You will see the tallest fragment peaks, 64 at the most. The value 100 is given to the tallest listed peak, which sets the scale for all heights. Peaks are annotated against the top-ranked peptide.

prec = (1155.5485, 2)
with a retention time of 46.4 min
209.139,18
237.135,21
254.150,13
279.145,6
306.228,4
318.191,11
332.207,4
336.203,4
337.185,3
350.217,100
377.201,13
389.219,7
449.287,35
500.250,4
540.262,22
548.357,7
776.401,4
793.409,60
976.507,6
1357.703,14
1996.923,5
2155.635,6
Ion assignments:
209.139,int(HV-CO)
237.135,int(HV)
254.150,int(PGV)
332.207,b3-H2O
336.203,int(HVV)
350.217,b3
377.201,y3
449.287,b4
540.262,y4
548.357,b5
793.409,y7
Putative IDs:
1. VIHVVTSEMDNYEPGVYTEK (probable)
Formula: C102H156N24O35S
Theoretical neutral mass: 2309.0886 Da
Share of listed intensity explained: 81%
Bonds covered: 6 of 19
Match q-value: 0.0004
From protein: Catenin alpha-1 (CTNNA1, P35221)
Taxon: Homo sapiens
Precursor neutral mass: 2309.082 Da
Residues whose order the peaks leave open: V1-H3, T6-E13, P14-V16, T18-K20

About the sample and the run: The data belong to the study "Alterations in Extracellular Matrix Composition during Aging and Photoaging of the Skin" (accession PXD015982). The sample is from Homo sapiens. Enzyme used for proteolysis: trypsin. Instrument: LTQ Orbitrap Velos.